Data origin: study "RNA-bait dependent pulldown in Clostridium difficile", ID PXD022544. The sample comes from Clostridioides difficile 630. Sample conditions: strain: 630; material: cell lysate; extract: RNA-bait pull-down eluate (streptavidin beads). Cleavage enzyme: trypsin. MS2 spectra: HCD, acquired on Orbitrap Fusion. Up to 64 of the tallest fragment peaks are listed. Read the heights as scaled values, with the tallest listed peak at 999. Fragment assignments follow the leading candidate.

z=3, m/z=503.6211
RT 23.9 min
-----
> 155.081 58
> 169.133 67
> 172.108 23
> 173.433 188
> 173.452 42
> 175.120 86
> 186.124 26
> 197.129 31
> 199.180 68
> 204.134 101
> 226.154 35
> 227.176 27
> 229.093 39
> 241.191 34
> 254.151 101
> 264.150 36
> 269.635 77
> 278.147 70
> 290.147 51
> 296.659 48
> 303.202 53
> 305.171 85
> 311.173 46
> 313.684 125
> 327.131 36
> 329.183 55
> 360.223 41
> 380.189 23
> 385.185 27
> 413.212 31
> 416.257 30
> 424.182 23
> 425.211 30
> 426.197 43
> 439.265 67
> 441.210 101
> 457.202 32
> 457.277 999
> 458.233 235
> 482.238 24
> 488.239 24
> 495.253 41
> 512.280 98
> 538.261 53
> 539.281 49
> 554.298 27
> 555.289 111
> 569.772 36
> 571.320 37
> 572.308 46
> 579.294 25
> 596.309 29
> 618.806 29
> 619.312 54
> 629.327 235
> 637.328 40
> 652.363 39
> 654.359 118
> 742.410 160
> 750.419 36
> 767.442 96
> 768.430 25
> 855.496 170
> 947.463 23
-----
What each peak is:
y2 +GK 204.134
y3 +V 303.202
y4 +G 360.223
y5 +P 457.277
y6 +D 572.308
y7 +G 629.327
y8 +I 742.410
y9 +L 855.496
b4 458.233
b5 +P 555.289
b5(2+) 278.147
b6 +V 654.359
b7 +L 767.442
y2-18 186.124
y6-18 554.298
b4-17 441.210
b5-17 538.261
b5-17(2+) 269.635
b6-17 637.328
b7-17 750.419
int PG 155.081
int PV-28 169.133
int PV 197.129
int LI-28 199.180
int LI 227.176
int NN 229.093
int PGV 254.151
int NPV 311.173
int GDPG 327.131
int NNPV 425.211
Ranked matches:
1. TKNNPVLIGDPGVGK (high, 99%)
Formula: C66H113N19O21
Precursor mass error: +3.7 ppm
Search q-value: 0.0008
From protein: Class III stress response-related ATPase, AAA+ superfamily (clpC, Q18CA9)